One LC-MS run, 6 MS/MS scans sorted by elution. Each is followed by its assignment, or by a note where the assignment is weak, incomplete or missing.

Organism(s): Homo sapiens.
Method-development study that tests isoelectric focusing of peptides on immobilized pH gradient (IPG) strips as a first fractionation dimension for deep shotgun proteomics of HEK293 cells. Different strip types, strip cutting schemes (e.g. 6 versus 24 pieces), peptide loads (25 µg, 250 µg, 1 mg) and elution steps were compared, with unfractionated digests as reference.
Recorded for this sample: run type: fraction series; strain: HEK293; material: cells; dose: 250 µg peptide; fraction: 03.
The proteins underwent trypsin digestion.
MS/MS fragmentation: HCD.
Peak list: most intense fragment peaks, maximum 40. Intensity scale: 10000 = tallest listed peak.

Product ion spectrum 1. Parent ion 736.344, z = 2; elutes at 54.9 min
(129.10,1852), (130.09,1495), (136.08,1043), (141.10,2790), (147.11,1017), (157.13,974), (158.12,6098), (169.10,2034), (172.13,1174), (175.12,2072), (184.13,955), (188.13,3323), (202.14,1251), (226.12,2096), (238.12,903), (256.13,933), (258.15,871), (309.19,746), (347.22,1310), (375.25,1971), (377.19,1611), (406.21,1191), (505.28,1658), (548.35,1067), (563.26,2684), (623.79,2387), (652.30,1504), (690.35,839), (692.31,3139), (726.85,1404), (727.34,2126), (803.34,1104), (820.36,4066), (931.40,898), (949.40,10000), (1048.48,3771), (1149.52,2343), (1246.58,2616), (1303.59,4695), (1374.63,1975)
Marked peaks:
a2	141.10
b2	169.10
y1	175.12
b3	226.12
int(GPT-H2O)	238.12
int(GPT)	256.13
y3	377.19
b5-H2O	406.21
b6-H2O	505.28
y5	563.26
y11++	623.79
y12++	652.30
y6	692.31
parent-H2O++	727.34
y7-NH3	803.34
y7	820.36
y8-H2O	931.40
y8	949.40
y9	1048.48
y10	1149.52
y11	1246.58
y12	1303.59
y13	1374.63
Candidate: PAGPTVEQQ[+0.9840]GEMAR
Reliability: near certain
Other possibilities: none
Modifications: deamidation on Q9
Backbone bonds with an ion: 11 of 13
Neutral mass: 1470.673 Da

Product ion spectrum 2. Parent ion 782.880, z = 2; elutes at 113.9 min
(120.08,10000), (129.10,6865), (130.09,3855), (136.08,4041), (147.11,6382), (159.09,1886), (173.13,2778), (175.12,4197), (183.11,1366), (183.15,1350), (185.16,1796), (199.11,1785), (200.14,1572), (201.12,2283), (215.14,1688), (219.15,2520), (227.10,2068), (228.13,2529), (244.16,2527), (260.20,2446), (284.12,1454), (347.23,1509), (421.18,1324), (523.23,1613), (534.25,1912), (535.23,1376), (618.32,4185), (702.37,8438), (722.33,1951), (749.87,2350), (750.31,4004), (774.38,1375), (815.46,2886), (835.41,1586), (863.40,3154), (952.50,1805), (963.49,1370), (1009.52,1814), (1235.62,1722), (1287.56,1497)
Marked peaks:
immonium F	120.08
y1-H2O	129.10
y1-NH3	130.09
y1	147.11
int(SL-CO)	173.13
int(SL-H2O)	183.11
int(PE-CO)	199.11
int(SL)	201.12
int(PE)	227.10
y2	260.20
int(PEG)	284.12
y3	347.23
int(PEGH)	421.18
y11++	618.32
y6	702.37
a7	722.33
b7	750.31
a8	835.41
b8	863.40
y8	952.50
y9	1009.52
y11	1235.62
b12-H2O	1287.56
Candidate: [-17.0265]-QAFPEGHLPEESLK
Reliability: near certain
Other possibilities: none
Modifications: cyclisation to pyroglutamate on the N-terminus
Backbone bonds with an ion: 8 of 13
Neutral mass: 1563.745 Da

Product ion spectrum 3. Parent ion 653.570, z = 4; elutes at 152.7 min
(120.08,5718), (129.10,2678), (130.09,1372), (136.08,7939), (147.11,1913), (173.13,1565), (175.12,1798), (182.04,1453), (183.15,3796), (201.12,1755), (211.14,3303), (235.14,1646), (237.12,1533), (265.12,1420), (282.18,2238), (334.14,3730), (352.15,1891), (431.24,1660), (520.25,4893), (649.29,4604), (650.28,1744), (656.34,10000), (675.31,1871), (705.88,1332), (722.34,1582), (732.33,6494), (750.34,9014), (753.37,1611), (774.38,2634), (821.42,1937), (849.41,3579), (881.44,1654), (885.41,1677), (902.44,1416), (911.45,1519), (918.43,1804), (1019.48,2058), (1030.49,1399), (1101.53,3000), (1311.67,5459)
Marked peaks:
immonium F	120.08
y1-H2O	129.10
y1-NH3	130.09
immonium Y	136.08
y1	147.11
int(TV-CO)	173.13
int(PL-CO)	183.15
int(TV)	201.12
int(PL)	211.14
int(TY-CO)	237.12
int(TY)	265.12
int(PLA)	282.18
int(STY-H2O)	334.14
int(STY)	352.15
y3	431.24
b4	520.25
b5	649.29
y11++	656.34
y5	675.31
y12++	705.88
a6	722.34
b6-H2O	732.33
b6	750.34
y6	774.38
a7	821.42
b7	849.41
y15++	881.44
y7-NH3	885.41
y7	902.44
b8-H2O	918.43
b9-H2O	1019.48
y8	1030.49
y9	1101.53
y11	1311.67
Candidate: RTFDETVSTYVPLAQQVEDFHK isolated at M+1
Reliability: very likely
Other possibilities: none
Modifications: none
Backbone bonds with an ion: 13 of 21
Neutral mass: 2610.251 Da (M+1 peak)

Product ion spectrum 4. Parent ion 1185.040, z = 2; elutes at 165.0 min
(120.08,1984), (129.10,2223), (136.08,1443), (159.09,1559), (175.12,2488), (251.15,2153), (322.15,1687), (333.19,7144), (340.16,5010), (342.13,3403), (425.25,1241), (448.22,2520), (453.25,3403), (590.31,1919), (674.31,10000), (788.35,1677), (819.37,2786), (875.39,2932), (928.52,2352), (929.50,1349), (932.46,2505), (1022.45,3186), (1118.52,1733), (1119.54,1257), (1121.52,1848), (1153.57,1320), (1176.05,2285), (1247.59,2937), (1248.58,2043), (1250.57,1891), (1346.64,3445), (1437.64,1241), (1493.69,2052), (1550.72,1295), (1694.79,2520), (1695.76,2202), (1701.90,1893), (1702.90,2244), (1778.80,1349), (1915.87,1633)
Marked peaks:
immonium F	120.08
y1-H2O	129.10
immonium W	159.09
int(HL)	251.15
b3-H2O	322.15
y2	333.19
b3	340.16
int(PED)	342.13
a4	425.25
y3	448.22
b4	453.25
b5	590.31
y5	674.31
y6	788.35
b7	819.37
y7	875.39
b8	932.46
y8	1022.45
b9	1118.52
y9	1121.52
parent-NH3++	1176.05
b10	1247.59
y10	1250.57
b11	1346.64
b12	1493.69
b14	1694.79
y14	1778.80
y15	1915.87
Candidate: TTHLHNDLWEVFSNPEDWK isolated at M+1
Reliability: very likely
Other possibilities: none
Modifications: none
Backbone bonds with an ion: 13 of 18
Neutral mass: 2368.065 Da (M+1 peak)

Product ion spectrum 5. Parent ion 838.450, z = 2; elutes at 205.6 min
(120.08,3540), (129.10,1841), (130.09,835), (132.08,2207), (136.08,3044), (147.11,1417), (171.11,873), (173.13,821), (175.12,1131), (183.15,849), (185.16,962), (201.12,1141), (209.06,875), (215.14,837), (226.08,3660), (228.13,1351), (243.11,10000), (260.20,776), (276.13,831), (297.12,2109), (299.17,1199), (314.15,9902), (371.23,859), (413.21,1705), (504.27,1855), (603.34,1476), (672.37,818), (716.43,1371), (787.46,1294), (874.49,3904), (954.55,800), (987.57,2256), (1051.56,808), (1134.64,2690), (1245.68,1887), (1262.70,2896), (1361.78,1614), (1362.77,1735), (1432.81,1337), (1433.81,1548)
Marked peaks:
immonium F	120.08
y1-H2O	129.10
y1-NH3	130.09
y1	147.11
int(AV)	171.11
int(IS-CO)	173.13
int(IS)	201.12
b2-NH3	226.08
int(VQ)	228.13
b2	243.11
y2	260.20
int(QF)	276.13
b3-NH3	297.12
int(QAV)	299.17
b3	314.15
y3-H2O	371.23
b4	413.21
y4	504.27
y5	603.34
y6	716.43
y7	787.46
y8	874.49
y9	987.57
y10	1134.64
y11-NH3	1245.68
y11	1262.70
y12	1361.78
y13	1432.81
y13 iso1	1433.81
Candidate: NQAVQFISALVDELK isolated at M+1
Reliability: very likely
Other possibilities: none
Modifications: none
Backbone bonds with an ion: 12 of 14
Neutral mass: 1674.885 Da (M+1 peak)

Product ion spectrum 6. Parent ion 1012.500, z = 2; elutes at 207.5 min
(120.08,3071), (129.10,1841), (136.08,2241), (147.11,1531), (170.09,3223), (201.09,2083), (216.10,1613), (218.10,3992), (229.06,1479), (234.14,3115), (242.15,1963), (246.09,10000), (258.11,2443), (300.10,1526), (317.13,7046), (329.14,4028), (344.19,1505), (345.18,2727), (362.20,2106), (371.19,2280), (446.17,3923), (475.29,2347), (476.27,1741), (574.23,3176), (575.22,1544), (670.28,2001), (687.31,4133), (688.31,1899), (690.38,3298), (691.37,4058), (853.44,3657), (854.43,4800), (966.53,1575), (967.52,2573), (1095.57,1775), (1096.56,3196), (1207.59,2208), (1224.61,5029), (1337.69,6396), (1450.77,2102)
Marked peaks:
y1-H2O	129.10
immonium Y	136.08
y1	147.11
int(AE)	201.09
int(SQ)	216.10
a2	218.10
b2-NH3	229.06
y2	234.14
int(QI)	242.15
b2	246.09
int(EQ)	258.11
b3-NH3	300.10
b3	317.13
int(AEQ)	329.14
y3-H2O	344.19
y3-NH3	345.18
y3	362.20
int(EQI)	371.19
b4	446.17
y4	475.29
b5	574.23
b6-NH3	670.28
b6	687.31
y6	690.38
y7	853.44
y8	966.53
y9	1095.57
y10-NH3	1207.59
y10	1224.61
y11	1337.69
y12	1450.77
Candidate: NMAEQIIQ[+0.9840]EIYSQIQSK
Reliability: toss-up
Other possibilities: NMAEQIIQEIYSQ[+0.9840]IQSK (toss-up)
Neutral mass: 2022.985 Da